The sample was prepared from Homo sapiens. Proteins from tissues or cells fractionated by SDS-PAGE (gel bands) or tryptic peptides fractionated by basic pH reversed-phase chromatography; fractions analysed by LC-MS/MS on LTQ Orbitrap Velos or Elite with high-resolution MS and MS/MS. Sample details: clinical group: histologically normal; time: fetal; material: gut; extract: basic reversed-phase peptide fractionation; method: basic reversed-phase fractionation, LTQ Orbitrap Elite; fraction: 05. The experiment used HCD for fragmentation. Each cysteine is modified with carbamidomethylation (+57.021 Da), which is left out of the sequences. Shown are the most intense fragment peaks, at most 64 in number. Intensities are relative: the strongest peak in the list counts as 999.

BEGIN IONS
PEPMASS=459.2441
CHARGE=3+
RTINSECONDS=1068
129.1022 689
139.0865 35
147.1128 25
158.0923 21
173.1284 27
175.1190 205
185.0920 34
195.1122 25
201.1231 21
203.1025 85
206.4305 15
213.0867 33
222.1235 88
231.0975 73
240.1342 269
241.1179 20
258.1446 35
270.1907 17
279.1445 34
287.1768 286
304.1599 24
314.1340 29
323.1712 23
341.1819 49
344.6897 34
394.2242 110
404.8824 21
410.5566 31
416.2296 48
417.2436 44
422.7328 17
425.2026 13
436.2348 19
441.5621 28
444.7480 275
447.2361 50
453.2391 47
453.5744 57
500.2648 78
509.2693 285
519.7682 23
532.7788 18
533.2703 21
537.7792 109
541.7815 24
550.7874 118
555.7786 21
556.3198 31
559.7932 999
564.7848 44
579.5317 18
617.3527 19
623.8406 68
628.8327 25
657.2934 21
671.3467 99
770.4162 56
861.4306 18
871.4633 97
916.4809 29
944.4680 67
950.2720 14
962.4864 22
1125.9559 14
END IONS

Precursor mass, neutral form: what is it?
1374.710 Da [(m/z − 1.00728) × 3].

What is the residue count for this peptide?
It contains 11 residues.

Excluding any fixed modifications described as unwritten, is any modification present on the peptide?
No, nothing to report.

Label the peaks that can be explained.
175.12 y1 +R, 304.16 y2 +E, 417.24 y3 +L, 287.18 y4++ +R, 344.69 y5++ +D, 394.22 y6++ +V, 444.75 y7++ +T, 509.27 y8++ +E, 559.79 y9++ +T, 623.84 y10++ +K, 416.23 y10+++, 258.14 b2 +EK, 158.09 y1-NH3, 556.32 y4-NH3, 671.35 y5-NH3, 770.42 y6-NH3, 871.46 y7-NH3, 436.23 y7-NH3++, 500.26 y8-H2O++, 550.79 y9-H2O++, 240.13 b2-H2O, 241.12 b2-NH3, 341.18 b3-H2O, 453.24 precursor-H2O+++, 173.13 int(TV-CO), 201.12 int(TV), 203.10 int(TE-CO), 213.09 int(TE-H2O), 231.10 int(TE), 270.19 int(RL), 453.57 precursor-H2O+++ isotope

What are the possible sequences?
EKTETVDRLER (0.99)